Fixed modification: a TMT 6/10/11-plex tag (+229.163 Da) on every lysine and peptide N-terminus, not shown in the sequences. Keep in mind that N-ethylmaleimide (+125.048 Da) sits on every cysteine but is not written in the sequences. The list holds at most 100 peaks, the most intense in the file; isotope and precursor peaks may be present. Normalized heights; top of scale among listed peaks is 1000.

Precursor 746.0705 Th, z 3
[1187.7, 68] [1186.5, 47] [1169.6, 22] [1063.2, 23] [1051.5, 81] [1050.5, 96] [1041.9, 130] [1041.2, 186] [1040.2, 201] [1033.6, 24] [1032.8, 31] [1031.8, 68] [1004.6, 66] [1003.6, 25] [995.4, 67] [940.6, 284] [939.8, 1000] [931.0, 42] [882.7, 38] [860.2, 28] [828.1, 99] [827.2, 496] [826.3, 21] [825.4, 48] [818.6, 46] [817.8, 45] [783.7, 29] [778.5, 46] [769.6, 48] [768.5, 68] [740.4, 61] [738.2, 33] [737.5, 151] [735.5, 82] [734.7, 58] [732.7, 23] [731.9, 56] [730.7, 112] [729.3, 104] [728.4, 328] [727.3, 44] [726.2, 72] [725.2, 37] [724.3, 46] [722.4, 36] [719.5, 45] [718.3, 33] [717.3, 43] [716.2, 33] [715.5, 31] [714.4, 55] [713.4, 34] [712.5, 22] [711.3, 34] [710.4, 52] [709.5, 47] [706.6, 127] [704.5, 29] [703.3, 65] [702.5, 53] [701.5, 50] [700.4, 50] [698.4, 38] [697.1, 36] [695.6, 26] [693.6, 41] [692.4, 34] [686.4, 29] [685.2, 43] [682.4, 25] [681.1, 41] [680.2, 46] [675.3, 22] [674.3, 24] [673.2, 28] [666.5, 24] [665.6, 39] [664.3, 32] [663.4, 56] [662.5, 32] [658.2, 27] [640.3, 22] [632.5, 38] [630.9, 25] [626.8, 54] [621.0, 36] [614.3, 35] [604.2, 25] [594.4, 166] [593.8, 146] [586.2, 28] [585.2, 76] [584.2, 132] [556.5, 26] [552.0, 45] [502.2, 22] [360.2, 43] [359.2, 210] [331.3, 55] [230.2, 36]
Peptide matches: {"EPQPSGPQPSGGAGGGGGKR": "firm"}
Calculated monoisotopic mass: 2235.1762 Da; Precursor mass error: +6.0 ppm; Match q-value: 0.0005; Organism: Mus musculus; Neutral mass: 2235.190 Da; Stretches of unproven order: P2-Q3, P4-S5, P7-Q8, P9-R20
Identified fragments:
* 593.8 = y12++
* 706.6 = y14++
* 827.2 = y17++
* 939.8 = y19++
* 359.2 = b1
* 584.2 = b3
* 768.5 = b5
* 825.4 = b6
* 1050.5 = b8
* 360.2 = b1 13C
* 826.3 = b6 13C
* 1051.5 = b8 13C

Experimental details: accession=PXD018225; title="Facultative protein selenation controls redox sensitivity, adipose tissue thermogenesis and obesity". Organism: Mus musculus. Cleaved with trypsin. Run on LTQ Orbitrap Velos, fragmented with CID. The fragment scans are low resolution (about ±0.5 m/z).